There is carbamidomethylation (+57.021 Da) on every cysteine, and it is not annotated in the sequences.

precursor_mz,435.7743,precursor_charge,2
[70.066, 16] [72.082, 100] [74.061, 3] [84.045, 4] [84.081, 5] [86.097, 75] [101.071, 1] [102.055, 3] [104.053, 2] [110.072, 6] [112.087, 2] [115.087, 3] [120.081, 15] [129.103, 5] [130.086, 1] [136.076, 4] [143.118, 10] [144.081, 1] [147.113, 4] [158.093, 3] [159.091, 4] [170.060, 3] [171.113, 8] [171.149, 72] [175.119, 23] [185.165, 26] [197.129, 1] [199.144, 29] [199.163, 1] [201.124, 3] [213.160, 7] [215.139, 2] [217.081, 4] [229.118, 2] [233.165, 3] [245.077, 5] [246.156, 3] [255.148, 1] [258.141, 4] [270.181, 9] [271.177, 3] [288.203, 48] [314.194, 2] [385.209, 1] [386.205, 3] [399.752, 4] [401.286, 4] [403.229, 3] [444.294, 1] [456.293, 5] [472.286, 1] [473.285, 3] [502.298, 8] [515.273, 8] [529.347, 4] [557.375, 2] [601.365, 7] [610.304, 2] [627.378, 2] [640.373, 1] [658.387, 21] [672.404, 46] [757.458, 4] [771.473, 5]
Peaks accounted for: 175.12 = y1 +R | 288.20 = y2 +L | 403.23 = y3 +D | 502.30 = y4 +V | 601.37 = y5 +V | 672.40 = y6 +A | 771.47 = y7 +V | 199.14 = b2 +VV | 270.18 = b3 +A | 158.09 = y1-NH3 | 271.18 = y2-NH3 | 386.21 = y3-NH3 | 171.15 = a2 | 143.12 = internal VA-CO | 171.11 = internal VA | 201.12 = internal DL-CO | 229.12 = internal DL | 385.21 = internal AVVD | 72.08 = imm(V) | 86.10 = imm(L/I) | 112.09 = imm(R-NH3)
What it could be:
1. VVAVVDLR 99%
Elemental formula: C39H71N11O11 | Monoisotopic mass: 869.5335 Da | Error: +0.7 ppm | Matched intensity: 70% | Cleavages seen: 7 of 7 | Species: Myxococcus xanthus | Residues whose order the peaks leave open: none

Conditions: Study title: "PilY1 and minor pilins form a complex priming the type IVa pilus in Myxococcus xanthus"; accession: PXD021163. Source species: Myxococcus xanthus DK 1622. Recorded for this sample: strain: DK1622 derivative. Proteolysis was carried out with trypsin. Instrument used: Q Exactive.